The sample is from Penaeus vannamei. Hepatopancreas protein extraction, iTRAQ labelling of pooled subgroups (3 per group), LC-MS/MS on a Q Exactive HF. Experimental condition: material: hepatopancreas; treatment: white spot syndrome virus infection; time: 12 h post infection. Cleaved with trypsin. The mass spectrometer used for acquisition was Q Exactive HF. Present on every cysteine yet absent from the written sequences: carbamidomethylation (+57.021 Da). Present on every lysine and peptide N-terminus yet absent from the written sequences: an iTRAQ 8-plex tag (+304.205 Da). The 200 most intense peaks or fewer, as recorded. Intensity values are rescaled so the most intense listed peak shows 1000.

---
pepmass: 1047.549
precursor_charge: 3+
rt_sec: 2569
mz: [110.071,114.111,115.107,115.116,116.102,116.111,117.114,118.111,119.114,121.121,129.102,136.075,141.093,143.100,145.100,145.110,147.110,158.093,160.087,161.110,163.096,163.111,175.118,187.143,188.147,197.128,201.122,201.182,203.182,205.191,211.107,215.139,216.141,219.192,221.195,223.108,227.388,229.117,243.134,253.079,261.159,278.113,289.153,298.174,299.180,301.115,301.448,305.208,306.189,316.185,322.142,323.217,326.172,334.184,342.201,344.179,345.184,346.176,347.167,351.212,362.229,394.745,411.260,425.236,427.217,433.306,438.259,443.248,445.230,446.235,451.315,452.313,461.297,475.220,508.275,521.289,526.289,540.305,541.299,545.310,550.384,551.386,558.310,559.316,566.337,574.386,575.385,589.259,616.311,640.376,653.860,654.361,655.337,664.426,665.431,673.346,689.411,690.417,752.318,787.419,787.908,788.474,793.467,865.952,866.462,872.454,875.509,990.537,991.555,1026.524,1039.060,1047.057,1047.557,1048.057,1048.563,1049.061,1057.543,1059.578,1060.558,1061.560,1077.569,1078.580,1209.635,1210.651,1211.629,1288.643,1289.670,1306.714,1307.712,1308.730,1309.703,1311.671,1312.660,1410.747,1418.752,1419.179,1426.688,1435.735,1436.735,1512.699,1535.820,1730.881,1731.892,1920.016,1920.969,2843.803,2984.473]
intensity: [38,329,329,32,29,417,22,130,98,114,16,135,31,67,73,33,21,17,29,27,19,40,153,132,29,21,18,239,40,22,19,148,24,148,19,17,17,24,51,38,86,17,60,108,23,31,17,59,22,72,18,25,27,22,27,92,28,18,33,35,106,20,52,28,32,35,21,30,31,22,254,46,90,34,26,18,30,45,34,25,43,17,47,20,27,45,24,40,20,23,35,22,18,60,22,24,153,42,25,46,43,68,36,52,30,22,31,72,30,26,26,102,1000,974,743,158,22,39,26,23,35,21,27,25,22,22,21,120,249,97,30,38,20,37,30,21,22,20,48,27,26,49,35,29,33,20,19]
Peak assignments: 451.315: y1 +K, 566.337: y2 +D, 1730.881: y9, 865.952: y9²⁺, 362.229: b1 +G, 461.297: b2 +V, 574.386: b3 +L, 689.411: b4 +D, 788.474: b5 +V, 875.509: b6 +S, 990.537: b7 +N(deam), 1077.569: b8 +S, 1311.671: b10 +YA, 1410.747: b11 +V, 1059.578: b8-H2O, 1060.558: b8-NH3, 433.306: a2, 136.075: immonium Y, 305.208: intact tag, 114.111: reporter ion, 115.107: reporter ion, 115.116: reporter ion, 116.102: reporter ion, 116.111: reporter ion, 117.114: reporter ion, 118.111: reporter ion, 119.114: reporter ion, 121.121: reporter ion, 575.385: b3+i, 690.417: b4+i, 866.462: y9²⁺+i, 1061.560: b8-NH3+i, 1078.580: b8+i, 1731.892: y9+i
ID: GVLDVSN(deam)SYAVPFDEDEKDK
ID confidence: confident, 99%
Other candidates: n/a
Calculated mass: 3139.6329 Da; Matched intensity: 29%; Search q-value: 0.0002; Protein's organism: Penaeus vannamei; Measured neutral mass: 3139.625 Da